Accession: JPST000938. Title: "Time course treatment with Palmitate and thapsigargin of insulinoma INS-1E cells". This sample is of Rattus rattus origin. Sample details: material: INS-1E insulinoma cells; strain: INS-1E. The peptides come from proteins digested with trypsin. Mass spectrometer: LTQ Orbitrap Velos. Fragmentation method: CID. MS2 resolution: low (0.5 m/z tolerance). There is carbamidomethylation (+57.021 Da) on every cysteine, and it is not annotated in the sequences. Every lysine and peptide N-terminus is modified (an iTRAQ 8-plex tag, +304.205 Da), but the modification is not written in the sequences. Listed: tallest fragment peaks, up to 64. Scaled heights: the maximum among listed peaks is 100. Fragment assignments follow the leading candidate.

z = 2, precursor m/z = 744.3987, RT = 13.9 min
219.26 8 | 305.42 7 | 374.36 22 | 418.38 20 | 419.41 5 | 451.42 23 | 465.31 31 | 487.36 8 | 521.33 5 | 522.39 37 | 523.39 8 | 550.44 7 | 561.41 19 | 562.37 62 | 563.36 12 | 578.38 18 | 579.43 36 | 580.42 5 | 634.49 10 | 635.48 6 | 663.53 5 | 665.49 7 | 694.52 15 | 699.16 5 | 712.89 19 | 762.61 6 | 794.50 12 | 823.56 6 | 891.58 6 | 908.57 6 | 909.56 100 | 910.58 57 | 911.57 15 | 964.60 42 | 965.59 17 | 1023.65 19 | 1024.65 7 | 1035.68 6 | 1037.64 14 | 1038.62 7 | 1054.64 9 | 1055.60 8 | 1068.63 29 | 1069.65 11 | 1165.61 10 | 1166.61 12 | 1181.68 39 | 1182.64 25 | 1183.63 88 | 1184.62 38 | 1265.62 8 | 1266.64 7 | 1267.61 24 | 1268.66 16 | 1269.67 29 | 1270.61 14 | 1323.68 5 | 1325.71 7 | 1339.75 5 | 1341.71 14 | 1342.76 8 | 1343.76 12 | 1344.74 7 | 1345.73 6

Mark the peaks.
451.42,y1
579.43,y2
694.52,y3
823.56,y4
910.58,y5
1023.65,y6
465.31,b1
578.38,b2
665.49,b3
794.50,b4
909.56,b5
1037.64,b6
561.41,y2-H2O
891.58,b5-H2O
550.44,a2
580.42,y2 iso1
911.57,y5 iso1
1024.65,y6 iso1
1038.62,b6 iso1

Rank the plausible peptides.
CISEDQK - 99%

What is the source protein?
Cell growth-regulating nucleolar protein (Lyar, Q6AYK5, Rattus norvegicus), residues 51 to 57.